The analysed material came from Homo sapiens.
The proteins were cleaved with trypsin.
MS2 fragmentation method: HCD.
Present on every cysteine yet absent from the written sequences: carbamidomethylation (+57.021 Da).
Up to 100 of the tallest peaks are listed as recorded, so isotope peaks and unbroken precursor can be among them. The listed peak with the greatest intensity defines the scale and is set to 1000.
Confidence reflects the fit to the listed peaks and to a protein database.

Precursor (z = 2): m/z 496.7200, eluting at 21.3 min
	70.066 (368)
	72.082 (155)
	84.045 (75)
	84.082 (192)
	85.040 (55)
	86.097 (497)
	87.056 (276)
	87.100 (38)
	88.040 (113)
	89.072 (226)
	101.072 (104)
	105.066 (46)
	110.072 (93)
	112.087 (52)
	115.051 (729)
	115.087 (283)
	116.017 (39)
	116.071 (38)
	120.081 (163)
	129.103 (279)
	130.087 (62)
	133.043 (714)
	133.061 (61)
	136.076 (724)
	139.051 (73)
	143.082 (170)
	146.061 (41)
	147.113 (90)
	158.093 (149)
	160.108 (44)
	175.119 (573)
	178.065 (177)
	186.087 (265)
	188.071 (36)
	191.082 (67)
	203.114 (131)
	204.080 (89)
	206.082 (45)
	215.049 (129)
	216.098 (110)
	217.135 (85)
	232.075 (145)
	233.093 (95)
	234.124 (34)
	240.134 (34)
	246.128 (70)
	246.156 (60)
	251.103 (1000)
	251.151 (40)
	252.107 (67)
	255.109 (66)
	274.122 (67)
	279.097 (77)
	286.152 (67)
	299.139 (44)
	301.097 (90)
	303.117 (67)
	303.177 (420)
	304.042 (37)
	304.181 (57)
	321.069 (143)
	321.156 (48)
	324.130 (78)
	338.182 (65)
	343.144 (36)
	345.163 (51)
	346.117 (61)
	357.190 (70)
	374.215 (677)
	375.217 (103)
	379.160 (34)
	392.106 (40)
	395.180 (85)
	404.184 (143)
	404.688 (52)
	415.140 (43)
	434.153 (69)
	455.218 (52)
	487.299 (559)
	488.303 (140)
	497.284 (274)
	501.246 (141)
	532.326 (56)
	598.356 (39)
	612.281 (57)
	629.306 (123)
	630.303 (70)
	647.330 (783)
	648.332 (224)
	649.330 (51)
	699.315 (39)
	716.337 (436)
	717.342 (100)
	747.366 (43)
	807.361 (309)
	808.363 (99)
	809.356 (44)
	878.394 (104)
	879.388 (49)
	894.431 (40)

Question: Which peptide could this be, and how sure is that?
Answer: (carb)-AACCLAGAR
Estimated probability: 90%

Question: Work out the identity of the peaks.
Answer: 647.33 (y6) | 115.05 (b1) | 133.04 (imm C(cam)) | 374.22 (y4) | 175.12 (y1) | 487.30 (y5) | 86.10 (imm L/I) | 303.18 (y3) | 807.36 (y7) | 87.06 (a1) | 186.09 (b2) | 648.33 (y6 iso1) | 158.09 (a2) | 404.18 (y7^2+) | 488.30 (y5 iso1) | 878.39 (y8) | 375.22 (y4 iso1) | 808.36 (y7 iso1) | 357.19 (y4-17) | 434.15 (int(CCL)) | 286.15 (y3-17) | 346.12 (b3) | 246.16 (y2) | 304.18 (y3 iso1) | 112.09 (imm R-17) | 404.69 (y7^2+ iso1) | 649.33 (y6 iso2) | 392.11 (int(ACC)) | 87.10 (imm L/I iso1)

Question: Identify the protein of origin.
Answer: 6-phosphogluconolactonase (PGLS, O95336), residues 30 to 38.

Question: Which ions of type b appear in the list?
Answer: b1, b2 and b3.

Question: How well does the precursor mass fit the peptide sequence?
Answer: Using the theoretical m/z of 496.7237, one obtains an error of -7.4 ppm.